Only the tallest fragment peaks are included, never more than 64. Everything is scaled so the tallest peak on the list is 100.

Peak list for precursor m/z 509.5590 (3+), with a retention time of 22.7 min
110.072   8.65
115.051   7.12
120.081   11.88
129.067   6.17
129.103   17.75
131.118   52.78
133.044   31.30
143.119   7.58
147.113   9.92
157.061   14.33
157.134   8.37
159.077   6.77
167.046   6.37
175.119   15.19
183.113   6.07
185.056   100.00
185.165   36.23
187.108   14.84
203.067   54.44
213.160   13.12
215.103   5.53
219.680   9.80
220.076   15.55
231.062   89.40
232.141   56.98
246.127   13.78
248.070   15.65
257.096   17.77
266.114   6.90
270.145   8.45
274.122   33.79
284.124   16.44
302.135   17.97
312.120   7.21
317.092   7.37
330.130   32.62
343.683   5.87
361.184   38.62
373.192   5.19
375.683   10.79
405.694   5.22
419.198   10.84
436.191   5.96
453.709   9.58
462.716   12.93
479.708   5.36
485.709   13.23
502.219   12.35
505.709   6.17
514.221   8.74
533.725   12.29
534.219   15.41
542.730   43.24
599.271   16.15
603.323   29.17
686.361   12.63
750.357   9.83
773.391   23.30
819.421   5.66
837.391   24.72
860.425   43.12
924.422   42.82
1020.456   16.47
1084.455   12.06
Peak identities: y1 (175.12), y2 (232.14), y3 (361.18), y4 (603.32), y5 (750.36), y5++ (375.68), y6 (837.39), y6++ (419.20), y7 (924.42), y7++ (462.72), y8 (1084.46), y8++ (542.73), y9++ (599.27), b2 (231.06), b3 (330.13), y5-CH4SO (686.36), y5-CH4SO++ (343.68), y6-CH4SO (773.39), y7-CH4SO (860.43), y7-H2O++ (453.71), y8-CH4SO (1020.46), y8-H2O++ (533.73), y8-NH3++ (534.22), b3-H2O (312.12), a2 (203.07), a3 (302.14), internal VL-CO (185.17), internal DV-CO (187.11), internal VL (213.16), internal DV (215.10), internal C(cam)S-CO (220.08), internal LC(cam)-CO (246.13), internal C(cam)S (248.07), internal LC(cam) (274.12), internal VLC(cam) (373.19), Imm-C(cam) (133.04)
Best hit: DDVLC(cam)SSM(ox)K(gg)EGR (confidence 0.99)
Chemical formula: C58H99N19O25S2
Explained intensity: 68%
Bond coverage: 10 of 11
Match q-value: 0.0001
Measured neutral mass: 1525.655 Da
Order not fixed by the main ion series: none

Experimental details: The sample was sourced from Homo sapiens. Digestion enzyme: trypsin. The spectra come from Q Exactive, and fragmentation was by HCD.